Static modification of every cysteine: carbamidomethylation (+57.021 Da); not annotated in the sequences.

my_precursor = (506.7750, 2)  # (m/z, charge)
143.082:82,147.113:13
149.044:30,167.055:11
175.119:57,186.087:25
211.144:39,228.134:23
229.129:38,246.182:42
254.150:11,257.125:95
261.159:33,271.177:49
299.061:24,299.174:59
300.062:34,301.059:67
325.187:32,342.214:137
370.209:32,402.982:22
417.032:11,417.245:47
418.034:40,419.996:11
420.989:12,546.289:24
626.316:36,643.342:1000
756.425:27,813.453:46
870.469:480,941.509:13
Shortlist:
  AAGGLPELER (confident)
Error: +0.5 ppm
Share of listed intensity explained: 85%
Bonds covered: 8 of 9
Protein match: Programmed cell death 6-interacting protein (LOC113493341, A0A7E5VFQ6)
Residues the ladder does not order: L8-E9
Annotation:
143.082:82 = b2,147.113:13 = unknown
149.044:30 = unknown,167.055:11 = unknown
175.119:57 = y1,186.087:25 = int(AGG)
211.144:39 = int(LP),228.134:23 = int(GGL)
229.129:38 = a4,246.182:42 = unknown
254.150:11 = unknown,257.125:95 = b4
261.159:33 = unknown,271.177:49 = unknown
299.061:24 = unknown,299.174:59 = int(AGGL)
300.062:34 = unknown,301.059:67 = unknown
325.187:32 = int(GGLP),342.214:137 = a5
370.209:32 = b5,402.982:22 = unknown
417.032:11 = unknown,417.245:47 = y3
418.034:40 = unknown,419.996:11 = unknown
420.989:12 = unknown,546.289:24 = y4
626.316:36 = y5-17,643.342:1000 = y5
756.425:27 = y6,813.453:46 = y7
870.469:480 = y8,941.509:13 = y9

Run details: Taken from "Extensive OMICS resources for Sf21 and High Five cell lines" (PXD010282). Species in the dataset: Spodoptera frugiperda and Trichoplusia ni. Proteins were cut into peptides with trypsin. The software merged each recognised isotope cluster into one peak at charge 1.